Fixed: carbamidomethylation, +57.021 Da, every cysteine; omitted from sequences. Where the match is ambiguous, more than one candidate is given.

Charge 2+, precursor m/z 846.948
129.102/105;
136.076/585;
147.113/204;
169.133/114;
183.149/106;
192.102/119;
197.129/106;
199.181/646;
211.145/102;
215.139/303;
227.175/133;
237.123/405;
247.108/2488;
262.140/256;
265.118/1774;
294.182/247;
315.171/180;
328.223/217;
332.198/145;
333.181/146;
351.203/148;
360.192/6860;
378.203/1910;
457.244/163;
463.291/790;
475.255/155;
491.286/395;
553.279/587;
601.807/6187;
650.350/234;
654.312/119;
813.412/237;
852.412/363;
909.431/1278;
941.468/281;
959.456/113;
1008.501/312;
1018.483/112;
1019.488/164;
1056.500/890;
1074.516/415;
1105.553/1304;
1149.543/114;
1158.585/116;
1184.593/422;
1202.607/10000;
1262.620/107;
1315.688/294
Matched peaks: 147.11 (y1 +K), 262.14 (y2 +D), 654.31 (y5 +TYQ), 852.41 (y7 +PT), 909.43 (y8 +G), 1008.50 (y9 +V), 1105.55 (y10 +P), 1202.61 (y11 +P), 601.81 (y11++), 1315.69 (y12 +I), 265.12 (b2 +YT), 378.20 (b3 +I), 491.29 (b4 +I), 129.10 (y1-H2O), 1184.59 (y11-H2O), 247.11 (b2-H2O), 360.19 (b3-H2O), 237.12 (a2), 463.29 (a4), 169.13 (internal-PV-CO), 183.15 (internal-IP-CO), 197.13 (internal-PV), 199.18 (internal-II-CO), 211.15 (internal-IP), 215.14 (internal-TI), 227.18 (internal-II), 294.18 (internal-PPV), 328.22 (internal-TII), 351.20 (internal-PPVG), 136.08 (Imm-Y)
Call: YTIIPPVGPTTYQDK
Assignment confidence: 0.99
Modified residues: none
Formula: C79H121N17O24
Backbone bonds with an ion: 10 of 14
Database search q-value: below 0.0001

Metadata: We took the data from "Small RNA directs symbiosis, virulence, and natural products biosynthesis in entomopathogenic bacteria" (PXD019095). Sample source (organism): Photorhabdus laumondii. Digestion enzyme: trypsin. The spectra were recorded on Q Exactive.